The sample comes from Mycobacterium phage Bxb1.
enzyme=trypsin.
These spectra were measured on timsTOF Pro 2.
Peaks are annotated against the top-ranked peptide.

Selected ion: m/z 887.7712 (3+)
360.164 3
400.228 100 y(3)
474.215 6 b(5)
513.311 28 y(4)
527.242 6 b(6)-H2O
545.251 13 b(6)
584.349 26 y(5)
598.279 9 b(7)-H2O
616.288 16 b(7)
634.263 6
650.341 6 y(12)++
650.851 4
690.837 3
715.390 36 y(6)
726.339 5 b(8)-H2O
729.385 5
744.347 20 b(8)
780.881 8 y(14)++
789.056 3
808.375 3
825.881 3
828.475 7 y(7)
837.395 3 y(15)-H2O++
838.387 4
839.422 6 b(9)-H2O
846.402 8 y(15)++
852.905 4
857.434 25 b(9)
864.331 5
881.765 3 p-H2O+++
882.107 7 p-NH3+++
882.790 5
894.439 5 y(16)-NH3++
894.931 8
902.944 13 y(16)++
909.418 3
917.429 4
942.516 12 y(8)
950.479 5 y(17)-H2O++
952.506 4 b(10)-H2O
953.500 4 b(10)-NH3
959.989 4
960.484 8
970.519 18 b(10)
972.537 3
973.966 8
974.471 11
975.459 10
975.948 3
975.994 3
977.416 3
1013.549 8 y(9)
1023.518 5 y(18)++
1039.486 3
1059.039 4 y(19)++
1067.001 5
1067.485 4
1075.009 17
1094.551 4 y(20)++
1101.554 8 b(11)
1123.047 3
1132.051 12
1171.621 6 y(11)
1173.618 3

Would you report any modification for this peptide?
Yes. What should be reported: oxidation on M13.

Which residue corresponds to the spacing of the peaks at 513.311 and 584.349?
They sit 71.038 apart, and that matches alanine (A) (residue mass 71.037).

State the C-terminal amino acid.
That is arginine (R).

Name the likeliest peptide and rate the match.
SVTDAAAQILMNM[+15.9949]QGTANLMAIPQR 95%